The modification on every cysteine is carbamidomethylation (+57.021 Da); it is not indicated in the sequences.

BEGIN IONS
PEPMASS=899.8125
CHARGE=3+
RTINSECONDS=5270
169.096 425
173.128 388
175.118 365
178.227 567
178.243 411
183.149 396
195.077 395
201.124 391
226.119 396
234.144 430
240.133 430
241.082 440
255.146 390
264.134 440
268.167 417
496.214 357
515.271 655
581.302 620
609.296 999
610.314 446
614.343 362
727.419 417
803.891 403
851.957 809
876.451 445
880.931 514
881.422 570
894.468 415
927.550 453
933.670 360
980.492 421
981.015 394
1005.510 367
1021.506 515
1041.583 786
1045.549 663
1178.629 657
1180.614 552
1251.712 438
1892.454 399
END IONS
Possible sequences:
1. DGVSHLIQSGGLGGLQHNTVLVGWPR: very likely
Modified residues: none; Elemental formula: C119H189N37O35; Calculated mass: 2696.4147 Da; Error: +0.4 ppm; Matched intensity: 31%; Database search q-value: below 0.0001; Protein's organism: Mus musculus; Precursor neutral mass: 2696.416 Da
Fragment matches: 175.118 (y1 +R), 515.271 (y4 +GWP), 614.343 (y5 +V), 727.419 (y6 +L), 927.550 (y8 +TV), 1041.583 (y9 +N), 1178.629 (y10 +H), 496.214 (b5), 609.296 (b6 +L), 255.146 (y2-NH3), 581.302 (y10-NH3 2+)

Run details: Origin (species): Mus musculus. Experimental condition: strain: C57; material: sensorimotor cortex homogenate; treatment: alpha-synuclein preformed fibrils; time: 3 months post-injection; extract: phosphopeptide enrichment (PolyMAC). For digestion, trypsin was used. How were the spectra acquired? On Orbitrap Fusion Lumos, using HCD.